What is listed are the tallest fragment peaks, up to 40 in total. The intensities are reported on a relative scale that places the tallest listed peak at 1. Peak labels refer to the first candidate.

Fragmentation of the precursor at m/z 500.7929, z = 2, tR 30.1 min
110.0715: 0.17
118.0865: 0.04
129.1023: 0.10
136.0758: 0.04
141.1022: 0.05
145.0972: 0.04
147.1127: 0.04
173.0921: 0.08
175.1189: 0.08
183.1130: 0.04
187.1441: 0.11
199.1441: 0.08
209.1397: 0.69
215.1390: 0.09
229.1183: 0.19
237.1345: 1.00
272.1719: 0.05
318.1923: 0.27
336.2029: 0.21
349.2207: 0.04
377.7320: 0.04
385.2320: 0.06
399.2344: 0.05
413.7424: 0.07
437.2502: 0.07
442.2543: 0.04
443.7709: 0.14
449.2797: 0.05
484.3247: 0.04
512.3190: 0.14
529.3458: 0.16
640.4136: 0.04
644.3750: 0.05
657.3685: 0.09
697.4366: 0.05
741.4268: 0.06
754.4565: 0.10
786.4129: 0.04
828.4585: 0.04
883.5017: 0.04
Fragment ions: y1 = 118.0865, b3 = 399.2344, b4 = 512.3190, b5 = 754.4565, b5²⁺ = 377.7320, b6 = 883.5017, b6²⁺ = 442.2543, y2-H2O = 229.1183, a4 = 484.3247
Sequences that fit: {"LRELK(+114.04)EV": "90%"}
Modified residues: a diglycine remnant of ubiquitin on K5 | Chemical formula: C43H77N13O14 | Precursor mass error: -0.0 ppm | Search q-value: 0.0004 | Observed mass: 999.571 Da

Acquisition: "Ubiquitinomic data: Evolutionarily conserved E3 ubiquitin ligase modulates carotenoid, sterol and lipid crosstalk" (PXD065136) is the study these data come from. The sample is from Phaffia rhodozyma. Sample details: strain: CBS 6938; genotype: wild type; material: cells; time: 12 h culture; extract: K-ε-GG ubiquitin remnant peptide enrichment. Proteolytic enzyme: trypsin. Data were collected with HCD fragmentation on Q Exactive HF-X.